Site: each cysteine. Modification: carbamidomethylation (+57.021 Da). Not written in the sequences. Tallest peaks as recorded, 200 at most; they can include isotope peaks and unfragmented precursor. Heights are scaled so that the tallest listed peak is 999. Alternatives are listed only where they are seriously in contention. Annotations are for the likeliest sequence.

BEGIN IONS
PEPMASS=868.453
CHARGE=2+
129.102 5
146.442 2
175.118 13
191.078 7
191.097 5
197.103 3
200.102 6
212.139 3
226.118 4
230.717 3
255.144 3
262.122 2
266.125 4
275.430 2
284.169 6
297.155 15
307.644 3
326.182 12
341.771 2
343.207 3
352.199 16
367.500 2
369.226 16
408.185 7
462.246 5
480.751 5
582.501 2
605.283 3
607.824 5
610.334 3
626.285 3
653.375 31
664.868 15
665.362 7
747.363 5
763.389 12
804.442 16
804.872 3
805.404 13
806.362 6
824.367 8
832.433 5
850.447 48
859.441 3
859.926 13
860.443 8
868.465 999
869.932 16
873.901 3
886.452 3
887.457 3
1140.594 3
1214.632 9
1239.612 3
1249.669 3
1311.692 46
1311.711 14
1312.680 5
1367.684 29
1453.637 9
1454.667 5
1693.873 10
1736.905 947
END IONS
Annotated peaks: 850.447 y7, 1311.692 y11-17, 1367.684 b12, 369.226 y3, 352.199 y3-17, 664.868 y11^2, 175.118 y1, 859.926 precursor-17^2, 1214.632 y10-17, 408.185 b4, 191.078 b2-18, 607.824 y10-17^2, 887.457 b8 isotope, 1239.612 b11, 886.452 b8, 859.441 precursor-18^2, 255.144 y2-17, 262.122 b3-18
Top hit: (pyro)-QPAQPPQRPQQQPPR, 0.90
Modifications: cyclisation to pyroglutamate on the N-terminus
Molecular formula: C75H118N26O22
Calculated mass: 1734.8914 Da
Explained intensity: 10%
From protein: non-specific serine/threonine protein kinase (prkC4, A0ABY3ZAK3)
Taxon: Streptomyces rimosus
Precursor neutral mass: 1734.891 Da

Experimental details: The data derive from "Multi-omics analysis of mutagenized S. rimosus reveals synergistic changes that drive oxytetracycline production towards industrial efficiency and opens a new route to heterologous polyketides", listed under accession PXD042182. The material is from Streptomyces rimosus subsp. rimosus. For digestion, trypsin was used. MS/MS acquired on Q Exactive HF. Fragment peaks have been charge-reduced to 1+ wherever their charge could be determined.